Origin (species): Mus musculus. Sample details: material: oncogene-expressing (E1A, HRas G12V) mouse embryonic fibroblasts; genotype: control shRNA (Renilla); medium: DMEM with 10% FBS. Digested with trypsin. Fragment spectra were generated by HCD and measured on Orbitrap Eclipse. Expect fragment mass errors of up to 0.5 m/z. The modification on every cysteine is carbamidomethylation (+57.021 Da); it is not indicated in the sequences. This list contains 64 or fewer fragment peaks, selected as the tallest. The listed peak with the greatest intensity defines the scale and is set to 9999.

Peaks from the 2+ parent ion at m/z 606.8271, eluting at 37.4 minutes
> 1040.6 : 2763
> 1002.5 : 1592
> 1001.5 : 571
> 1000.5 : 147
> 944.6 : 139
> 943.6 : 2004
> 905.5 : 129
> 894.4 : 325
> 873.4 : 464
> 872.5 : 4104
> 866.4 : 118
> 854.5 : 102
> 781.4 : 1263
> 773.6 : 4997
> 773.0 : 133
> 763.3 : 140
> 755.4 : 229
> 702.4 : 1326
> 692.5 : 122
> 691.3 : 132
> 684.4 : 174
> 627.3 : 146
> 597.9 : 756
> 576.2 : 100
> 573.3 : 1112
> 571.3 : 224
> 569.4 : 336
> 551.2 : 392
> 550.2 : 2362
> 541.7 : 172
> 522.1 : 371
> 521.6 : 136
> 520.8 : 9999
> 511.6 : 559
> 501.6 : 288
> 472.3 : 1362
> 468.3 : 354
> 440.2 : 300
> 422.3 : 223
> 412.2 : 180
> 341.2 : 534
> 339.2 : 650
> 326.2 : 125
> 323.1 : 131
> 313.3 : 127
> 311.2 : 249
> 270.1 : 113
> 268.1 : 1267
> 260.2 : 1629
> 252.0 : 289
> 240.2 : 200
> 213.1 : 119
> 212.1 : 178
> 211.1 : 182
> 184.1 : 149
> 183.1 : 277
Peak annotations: 260.2: y2, 472.3: y4, 573.3: y5, 702.4: y6, 773.6: y7, 872.5: y8, 943.6: y9, 1040.6: y10, 520.8: y10(2+), 571.3: y11(2+), 341.2: b4, 440.2: b5, 755.4: y7-H2O, 252.0: b3-H2O, 422.3: b5-H2O, 597.9: prec-H2O(2+), 873.4: y8+i, 944.6: y9+i
Candidate peptides:
1) ATPAVAETPDIK 0.99
PTMs: none; Precursor error: -0.1 ppm; Explained intensity: 70%; Backbone bonds with an ion: 9 of 11; Taxon: Mus musculus; Measured neutral mass: 1211.640 Da; Residues whose order the peaks leave open: P9-D10, I11-K12